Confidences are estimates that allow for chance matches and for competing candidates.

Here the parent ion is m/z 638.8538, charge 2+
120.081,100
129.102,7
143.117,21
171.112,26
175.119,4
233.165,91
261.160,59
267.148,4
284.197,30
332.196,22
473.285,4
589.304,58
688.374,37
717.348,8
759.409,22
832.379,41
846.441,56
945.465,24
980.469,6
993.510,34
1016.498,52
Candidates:
  AVLFSAVGTAGQR - 80%
  GILFSAVGTAGQR - 5%
The evidence is split between these peptides.
Measured neutral mass: 1275.693 Da
Peak labels (first sequence): y1+ 175.12 | y6+ 589.30 | y7+ 688.37 | y8+ 759.41 | y9+ 846.44 | y10+ 993.51 | b2+ 171.11 | b3+ 284.20 | a2+ 143.12 | internal LF-CO 233.17 | internal LF 261.16 | Imm-F 120.08

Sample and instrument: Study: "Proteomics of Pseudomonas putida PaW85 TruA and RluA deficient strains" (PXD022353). The sample comes from Pseudomonas putida KT2440. Protein digestion was performed with trypsin. The measurements were made on LTQ Orbitrap XL.